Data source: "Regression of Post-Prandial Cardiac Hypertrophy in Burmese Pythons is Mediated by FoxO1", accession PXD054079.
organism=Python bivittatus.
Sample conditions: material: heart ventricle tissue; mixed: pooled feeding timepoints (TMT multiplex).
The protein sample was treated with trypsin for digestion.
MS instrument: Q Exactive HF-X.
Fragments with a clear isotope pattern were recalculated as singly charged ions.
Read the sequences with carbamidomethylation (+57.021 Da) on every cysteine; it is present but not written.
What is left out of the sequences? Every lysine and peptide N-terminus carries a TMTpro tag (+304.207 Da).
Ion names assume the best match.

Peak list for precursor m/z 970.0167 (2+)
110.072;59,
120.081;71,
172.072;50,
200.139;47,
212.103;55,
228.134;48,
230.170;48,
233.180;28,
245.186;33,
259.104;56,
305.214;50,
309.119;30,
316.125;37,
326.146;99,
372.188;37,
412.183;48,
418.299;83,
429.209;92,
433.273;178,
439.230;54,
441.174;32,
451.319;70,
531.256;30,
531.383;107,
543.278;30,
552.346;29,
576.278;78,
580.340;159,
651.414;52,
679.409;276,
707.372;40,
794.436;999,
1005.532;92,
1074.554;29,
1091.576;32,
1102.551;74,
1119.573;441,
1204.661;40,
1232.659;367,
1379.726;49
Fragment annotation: 245.186 (y2 +LL); 707.372 (y7); 433.273 (b1 +Q); 580.340 (b2 +F); 679.409 (b3 +V); 794.436 (b4 +D); 1005.532 (b6 +PN); 1119.573 (b7 +N); 1232.659 (b8 +I); 1379.726 (b9 +F); 543.278 (y6-NH3); 1102.551 (b7-NH3); 552.346 (a2); 651.414 (a3); 1091.576 (a7); 1204.661 (a8); 172.072 (int. GN); 200.139 (int. NI-CO); 212.103 (int. PN); 228.134 (int. NI); 259.104 (int. SGN); 316.125 (int. GSGN); 326.146 (int. PNN); 372.188 (int. SGNL); 439.230 (int. PNNI); 441.174 (int. DPNN); 120.081 (F immonium); 305.214 (whole tag)
Ranked matches:
1. QFVDPNNIFGSGNLL (0.99)
Mods: only the fixed ones
Error: +0.9 ppm
Cleavages seen: 9 of 14
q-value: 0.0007
Taxon: Python bivittatus
Neutral mass: 1938.019 Da
Residues the ladder does not order: P5-N6, G10-N13